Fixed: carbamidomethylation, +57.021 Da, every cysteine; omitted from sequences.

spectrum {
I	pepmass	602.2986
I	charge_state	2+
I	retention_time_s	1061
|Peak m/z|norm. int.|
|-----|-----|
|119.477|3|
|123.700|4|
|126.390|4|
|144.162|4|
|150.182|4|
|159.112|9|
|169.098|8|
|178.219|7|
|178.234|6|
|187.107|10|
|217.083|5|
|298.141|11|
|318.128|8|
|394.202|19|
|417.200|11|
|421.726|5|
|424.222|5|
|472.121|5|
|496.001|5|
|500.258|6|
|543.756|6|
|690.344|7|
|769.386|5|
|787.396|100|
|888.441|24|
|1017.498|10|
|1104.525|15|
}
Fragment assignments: 787.396 (y7) | 888.441 (y8) | 394.202 (y7²⁺) | 1104.525 (y10) | 298.141 (b3-H2O) | 417.200 (b4) | 187.107 (b2) | 1017.498 (y9) | 159.112 (a2) | 169.098 (b2-H2O) | 690.344 (y6) | 543.756 (y10-H2O²⁺) | 769.386 (y7-H2O) | 217.083 (int(SE))
Call: VSETPGQTEQK (confidence 99%)
Modifications: none
Explained intensity: 78%
Bond coverage: 5 of 10
Measured neutral mass: 1202.583 Da
Order not shown by the fragments: G6-K11

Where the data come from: The proteins underwent trypsin digestion. Spectra from Orbitrap Fusion Lumos, fragmentation method HCD.